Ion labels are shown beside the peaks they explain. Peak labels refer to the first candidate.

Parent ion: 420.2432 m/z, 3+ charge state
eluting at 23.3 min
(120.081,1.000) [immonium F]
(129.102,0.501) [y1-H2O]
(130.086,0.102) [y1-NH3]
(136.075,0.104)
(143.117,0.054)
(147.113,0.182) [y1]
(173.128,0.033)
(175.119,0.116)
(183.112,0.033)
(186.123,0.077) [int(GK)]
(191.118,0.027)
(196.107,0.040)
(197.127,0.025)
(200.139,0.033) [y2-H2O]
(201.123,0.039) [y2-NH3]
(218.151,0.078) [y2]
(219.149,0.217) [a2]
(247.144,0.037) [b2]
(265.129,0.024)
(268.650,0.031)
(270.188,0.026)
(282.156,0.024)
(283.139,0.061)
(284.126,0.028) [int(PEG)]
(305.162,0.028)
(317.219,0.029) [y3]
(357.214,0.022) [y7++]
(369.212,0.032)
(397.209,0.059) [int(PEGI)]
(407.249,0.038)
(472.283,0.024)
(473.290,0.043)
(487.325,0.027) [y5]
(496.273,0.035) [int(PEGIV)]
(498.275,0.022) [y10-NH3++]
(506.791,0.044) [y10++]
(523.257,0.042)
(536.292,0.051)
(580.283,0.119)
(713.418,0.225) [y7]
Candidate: FVNGKPEGIVAK, 0.99
Calculated monoisotopic mass: 1257.7081 Da
Precursor error: -0.3 ppm
Bonds covered: 6 of 11
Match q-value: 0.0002
Order taken from the database: F1-V2, N3-K5, P6-E7, G8-I9

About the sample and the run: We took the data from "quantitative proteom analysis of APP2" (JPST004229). The biological material was derived from Arabidopsis thaliana. The study examines how Rubisco large subunit (RbcL) in Arabidopsis is processed at its N-terminus by chloroplast aminopeptidases (MetAP1C, AMPP2) and the acetyltransferase GNAT7. It asks how disrupting this pathway affects Rubisco assembly, stimulation and stability. This dataset is a quantitative proteome analysis related to AMPP2. The protease here was trypsin. Which instrument and fragmentation? Orbitrap Exploris 480 and HCD.